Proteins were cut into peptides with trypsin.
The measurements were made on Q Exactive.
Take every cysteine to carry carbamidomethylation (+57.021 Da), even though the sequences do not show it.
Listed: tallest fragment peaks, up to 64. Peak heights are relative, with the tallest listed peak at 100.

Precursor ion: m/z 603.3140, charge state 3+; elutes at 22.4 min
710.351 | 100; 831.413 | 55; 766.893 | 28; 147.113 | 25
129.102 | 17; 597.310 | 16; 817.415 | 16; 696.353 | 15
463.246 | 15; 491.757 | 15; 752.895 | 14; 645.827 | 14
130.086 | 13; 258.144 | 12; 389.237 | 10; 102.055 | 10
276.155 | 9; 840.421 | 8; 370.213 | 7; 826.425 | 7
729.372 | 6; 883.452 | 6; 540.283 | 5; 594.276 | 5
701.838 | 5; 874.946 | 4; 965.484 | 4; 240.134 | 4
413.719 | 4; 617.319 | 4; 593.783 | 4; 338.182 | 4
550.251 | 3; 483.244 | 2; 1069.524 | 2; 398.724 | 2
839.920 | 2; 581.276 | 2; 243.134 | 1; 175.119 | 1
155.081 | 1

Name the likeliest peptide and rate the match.
RRPLSEGEGPPGGELEK
Estimated confidence: almost certain

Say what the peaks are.
ion	m/z
immonium E	102.055
y1-H2O	129.102
y1-NH3	130.086
y1	147.113
GP internal	155.081
EL internal	243.134
y2-H2O	258.144
y2	276.155
b6++	370.213
y3	389.237
b7++	398.724
y8++	413.719
b8++	463.246
b9-NH3++	483.244
b9++	491.757
b10++	540.283
p-H2O+++	597.310
b12++	617.319
b13++	645.827
b14-NH3++	701.838
b14++	710.351
y7	729.372
b15++	766.893
y16-H2O++	817.415
y8	826.425
b16++	831.413
y9	883.452
b9-NH3	965.484
y11	1069.524

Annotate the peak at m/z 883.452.
mz=883.452; ion=y9; description=the last 9 residues (GPPGGELEK), charge 1+

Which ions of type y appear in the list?
y1, y2, y3, y7, y8, y9 and y11.

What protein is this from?
Putative transmembrane protein (BN1205_095330, B6K8J1), residues 4276 to 4292.